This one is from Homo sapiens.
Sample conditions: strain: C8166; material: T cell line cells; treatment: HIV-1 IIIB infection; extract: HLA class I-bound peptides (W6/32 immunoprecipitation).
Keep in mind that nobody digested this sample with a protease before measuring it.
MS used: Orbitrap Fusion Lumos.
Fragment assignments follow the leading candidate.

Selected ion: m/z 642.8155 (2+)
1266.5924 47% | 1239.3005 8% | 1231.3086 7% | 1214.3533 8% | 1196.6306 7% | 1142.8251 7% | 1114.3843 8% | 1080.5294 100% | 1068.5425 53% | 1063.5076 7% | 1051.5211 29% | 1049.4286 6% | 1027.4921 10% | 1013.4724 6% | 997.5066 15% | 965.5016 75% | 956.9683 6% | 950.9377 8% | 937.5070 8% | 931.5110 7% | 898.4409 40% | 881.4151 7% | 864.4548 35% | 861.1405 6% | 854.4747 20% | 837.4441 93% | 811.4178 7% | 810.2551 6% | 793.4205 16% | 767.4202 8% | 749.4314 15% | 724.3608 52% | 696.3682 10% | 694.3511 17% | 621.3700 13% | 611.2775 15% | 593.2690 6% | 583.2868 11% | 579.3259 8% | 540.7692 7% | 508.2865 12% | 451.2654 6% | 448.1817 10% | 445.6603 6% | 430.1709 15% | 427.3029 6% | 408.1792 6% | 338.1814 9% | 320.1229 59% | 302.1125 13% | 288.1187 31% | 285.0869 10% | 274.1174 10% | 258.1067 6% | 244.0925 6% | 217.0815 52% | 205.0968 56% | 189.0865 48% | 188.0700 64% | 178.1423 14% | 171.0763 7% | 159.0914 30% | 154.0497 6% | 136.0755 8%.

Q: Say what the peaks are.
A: 205.10 -> y1 +W; 320.12 -> y2 +D; 448.18 -> y3 +Q; 898.44 -> y7; 997.51 -> y8 +V; 1068.54 -> y9 +A; 217.08 -> b2 +SE; 288.12 -> b3 +A; 611.28 -> b6 +VSH; 724.36 -> b7 +L; 837.44 -> b8 +L; 965.50 -> b9 +Q; 1080.53 -> b10 +D; 540.77 -> b10^2; 302.11 -> y2-H2O; 430.17 -> y3-H2O; 881.42 -> y7-NH3; 1051.52 -> y9-NH3; 593.27 -> b6-H2O; 1063.51 -> b10-NH3; 189.09 -> a2; 696.37 -> a7; 937.51 -> a9; 244.09 -> QD internal; 338.18 -> SHL internal; 451.27 -> SHLL internal; 159.09 -> imm W

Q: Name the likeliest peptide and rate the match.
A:
* SEAVSHLLQDW: 99%

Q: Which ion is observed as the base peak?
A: The signal at m/z 1080.5294 is annotated b10: the first 10 residues (SEAVSHLLQD), charge 1+.